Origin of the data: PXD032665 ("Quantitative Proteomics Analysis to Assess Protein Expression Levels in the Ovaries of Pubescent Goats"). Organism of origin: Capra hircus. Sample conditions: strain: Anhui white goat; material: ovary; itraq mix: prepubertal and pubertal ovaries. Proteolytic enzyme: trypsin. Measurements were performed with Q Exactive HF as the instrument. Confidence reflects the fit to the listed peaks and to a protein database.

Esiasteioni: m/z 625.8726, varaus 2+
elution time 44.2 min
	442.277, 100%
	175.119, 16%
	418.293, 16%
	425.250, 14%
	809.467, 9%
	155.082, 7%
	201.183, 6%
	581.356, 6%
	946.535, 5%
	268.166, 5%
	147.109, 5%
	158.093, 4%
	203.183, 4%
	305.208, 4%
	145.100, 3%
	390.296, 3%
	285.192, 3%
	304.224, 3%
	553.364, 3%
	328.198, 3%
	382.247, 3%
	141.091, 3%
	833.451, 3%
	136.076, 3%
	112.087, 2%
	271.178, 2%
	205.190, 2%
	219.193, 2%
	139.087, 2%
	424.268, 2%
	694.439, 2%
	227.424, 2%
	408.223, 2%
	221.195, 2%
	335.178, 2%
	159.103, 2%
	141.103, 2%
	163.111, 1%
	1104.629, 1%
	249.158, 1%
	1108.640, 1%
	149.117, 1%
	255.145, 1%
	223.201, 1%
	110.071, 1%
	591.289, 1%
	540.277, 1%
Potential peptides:
1) (+304.21)-LYLDPGLR	99%
Elemental formula: C51[13C]7H95N14[15N]O15
Monoisotopic mass: 1249.7337 Da
Protein: Procollagen-lysine,2-oxoglutarate 5-dioxygenase 3 (PLOD3, A0A8C2RKA0)
Location: 211-218
Taxon: Capra hircus
Precursor neutral mass: 1249.731 Da
Order taken from the database: P5-L7
Peak labels: 175.119 (y1); 442.277 (y4); 833.451 (y7); 418.293 (b1); 581.356 (b2); 694.439 (b3); 809.467 (b4); 158.093 (y1-17); 271.178 (y2-17); 328.198 (y3-17); 424.268 (y4-18); 425.250 (y4-17); 540.277 (y5-17); 408.223 (y7-18^2+); 390.296 (a1); 553.364 (a2); 155.082 (int PG); 268.166 (int PGL); 112.087 (Imm-R-17); 136.076 (Imm-Y)